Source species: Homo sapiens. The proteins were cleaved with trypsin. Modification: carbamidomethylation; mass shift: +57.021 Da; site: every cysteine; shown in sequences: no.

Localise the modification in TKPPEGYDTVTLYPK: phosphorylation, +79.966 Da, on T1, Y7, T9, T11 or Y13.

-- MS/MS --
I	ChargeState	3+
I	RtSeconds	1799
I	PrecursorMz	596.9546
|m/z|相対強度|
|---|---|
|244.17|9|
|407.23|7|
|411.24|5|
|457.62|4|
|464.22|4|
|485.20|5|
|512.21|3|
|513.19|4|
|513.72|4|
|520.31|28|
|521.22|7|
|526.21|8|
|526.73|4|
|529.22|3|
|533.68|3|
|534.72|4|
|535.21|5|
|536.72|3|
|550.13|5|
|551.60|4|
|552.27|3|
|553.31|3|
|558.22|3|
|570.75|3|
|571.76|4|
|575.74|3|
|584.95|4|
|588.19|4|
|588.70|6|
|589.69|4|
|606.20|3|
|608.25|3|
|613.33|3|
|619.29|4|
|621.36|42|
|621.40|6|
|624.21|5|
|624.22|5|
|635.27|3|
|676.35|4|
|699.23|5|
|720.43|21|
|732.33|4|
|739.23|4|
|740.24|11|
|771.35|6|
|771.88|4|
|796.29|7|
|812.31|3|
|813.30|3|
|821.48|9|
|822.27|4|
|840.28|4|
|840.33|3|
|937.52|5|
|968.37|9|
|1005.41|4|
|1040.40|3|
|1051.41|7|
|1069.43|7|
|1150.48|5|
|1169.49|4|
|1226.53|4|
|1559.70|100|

With the modification at Y7, the peptide reads TKPPEGY(+79.97)DTVTLYPK. When tested against y7++ at 411.24, y7 at 821.48 and b8 at 968.37, the placement at Y7 holds and the placement at T9 does not. Y7 accounts for y5 at 621.36, y6 at 720.43 and y7 at 821.48, which T11 cannot do. Localization to Y7 is in line with b5 at 553.31 and y13 at 1559.70; localization to T1 is not.

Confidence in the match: near certain, 99%
Assignments: 244.17 y2; 407.23 y3; 411.24 y7++; 520.31 y4; 526.21 b9-H2O++; 535.21 b9++; 553.31 b5; 575.74 b10-H2O++; 621.36 y5; 624.21 internal PPEGY(+79.97); 635.27 b11++; 720.43 y6; 739.23 internal PPEGY(+79.97)D; 771.35 y13-H2O++; 821.48 y7; 968.37 b8; 1051.41 b9-H2O; 1069.43 b9; 1150.48 b10-H2O; 1559.70 y13